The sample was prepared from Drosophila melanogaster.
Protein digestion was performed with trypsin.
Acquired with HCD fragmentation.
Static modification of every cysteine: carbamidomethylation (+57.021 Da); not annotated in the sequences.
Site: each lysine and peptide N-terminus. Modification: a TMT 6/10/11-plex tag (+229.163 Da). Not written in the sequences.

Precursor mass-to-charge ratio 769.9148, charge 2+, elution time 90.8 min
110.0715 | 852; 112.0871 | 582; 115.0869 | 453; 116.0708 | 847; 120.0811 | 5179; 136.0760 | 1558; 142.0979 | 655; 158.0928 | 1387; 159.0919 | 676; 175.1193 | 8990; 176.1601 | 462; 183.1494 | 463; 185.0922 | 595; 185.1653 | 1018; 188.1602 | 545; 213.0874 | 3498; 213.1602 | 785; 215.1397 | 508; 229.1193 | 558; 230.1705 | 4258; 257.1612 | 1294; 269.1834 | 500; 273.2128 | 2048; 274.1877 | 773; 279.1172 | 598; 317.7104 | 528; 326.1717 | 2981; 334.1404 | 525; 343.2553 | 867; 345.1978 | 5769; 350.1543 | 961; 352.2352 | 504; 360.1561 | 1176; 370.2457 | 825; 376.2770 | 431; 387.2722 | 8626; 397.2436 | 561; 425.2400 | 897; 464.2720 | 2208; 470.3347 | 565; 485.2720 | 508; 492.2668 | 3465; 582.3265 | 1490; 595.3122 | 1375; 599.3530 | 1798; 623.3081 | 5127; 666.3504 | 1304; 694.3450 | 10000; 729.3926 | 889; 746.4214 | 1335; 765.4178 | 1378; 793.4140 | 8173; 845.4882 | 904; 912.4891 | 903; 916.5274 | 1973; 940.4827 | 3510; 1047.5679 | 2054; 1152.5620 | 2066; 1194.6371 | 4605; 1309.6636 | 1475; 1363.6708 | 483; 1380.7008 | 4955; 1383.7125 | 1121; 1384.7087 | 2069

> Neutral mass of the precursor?
1537.815 Da, where the mass equals 2 times (m/z − 1.00728).

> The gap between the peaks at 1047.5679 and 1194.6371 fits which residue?
Observed difference: 147.0692. Matching residue: phenylalanine (F). Residue mass: 147.0684.

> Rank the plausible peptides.
DFMAVFPDLVR (99%)

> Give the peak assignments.
112.0871 (immonium R-NH3), 120.0811 (immonium F), 158.0928 (y1-NH3), 175.1193 (y1), 185.0922 (int. PD-CO), 185.1653 (int. LV-CO), 213.0874 (int. PD), 213.1602 (int. LV), 229.1193 (int. DL), 230.1705 (whole tag), 257.1612 (y2-NH3), 274.1877 (y2), 279.1172 (int. FM), 326.1717 (int. PDL), 345.1978 (b1), 350.1543 (int. FMA), 360.1561 (int. FPD), 370.2457 (y3-NH3), 387.2722 (y3), 425.2400 (int. PDLV), 464.2720 (a2), 485.2720 (y4-NH3), 492.2668 (b2), 582.3265 (y5-NH3), 595.3122 (a3), 599.3530 (y5), 623.3081 (b3), 666.3504 (a4), 694.3450 (b4), 729.3926 (y6-NH3), 746.4214 (y6), 765.4178 (a5), 793.4140 (b5), 845.4882 (y7), 912.4891 (a6), 916.5274 (y8), 940.4827 (b6), 1047.5679 (y9), 1152.5620 (b8), 1194.6371 (y10)